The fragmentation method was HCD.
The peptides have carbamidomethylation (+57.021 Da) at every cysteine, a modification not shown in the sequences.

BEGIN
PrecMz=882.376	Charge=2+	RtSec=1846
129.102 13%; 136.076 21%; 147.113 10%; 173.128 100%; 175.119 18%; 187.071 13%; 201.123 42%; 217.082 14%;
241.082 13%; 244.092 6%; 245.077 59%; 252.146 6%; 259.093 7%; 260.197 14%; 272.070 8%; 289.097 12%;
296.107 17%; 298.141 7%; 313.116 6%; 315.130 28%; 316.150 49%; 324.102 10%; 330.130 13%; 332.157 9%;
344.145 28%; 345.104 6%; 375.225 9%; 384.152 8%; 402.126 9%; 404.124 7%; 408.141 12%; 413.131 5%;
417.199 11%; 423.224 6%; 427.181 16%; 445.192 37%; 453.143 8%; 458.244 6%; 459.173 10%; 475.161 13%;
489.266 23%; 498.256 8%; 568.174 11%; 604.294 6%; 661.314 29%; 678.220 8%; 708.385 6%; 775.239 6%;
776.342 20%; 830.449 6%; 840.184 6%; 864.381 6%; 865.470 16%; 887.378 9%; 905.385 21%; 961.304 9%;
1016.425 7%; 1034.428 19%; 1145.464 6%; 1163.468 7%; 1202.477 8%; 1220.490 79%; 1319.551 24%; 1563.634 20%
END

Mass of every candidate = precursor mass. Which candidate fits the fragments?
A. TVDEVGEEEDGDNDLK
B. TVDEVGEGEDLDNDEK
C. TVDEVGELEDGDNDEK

Candidate A, TVDEVGEEEDGDNDLK. Matching the b and y ions to the spectrum gives 16 for A, 9 for B and 9 for C.

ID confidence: firm
Assigned peaks:
173.128,a2
1220.490,y11
245.077,internal DE
316.150,b3
201.123,b2
445.192,b4
661.314,y6
344.145,internal VDE
1319.551,y12
489.266,y4
905.385,y8
776.342,y7
1563.634,y14
1034.428,y9
427.181,b4-H2O
260.197,y2
217.082,internal DE-CO
187.071,internal GE
129.102,y1-H2O
241.082,internal EE-H2O
417.199,a4
147.113,y1
402.126,internal DGDN
887.378,y8-H2O
375.225,y3
1202.477,y11-H2O
1163.468,y10
259.093,internal EE
298.141,b3-H2O
1016.425,y9-H2O
1145.464,y10-H2O
604.294,y5
345.104,internal DND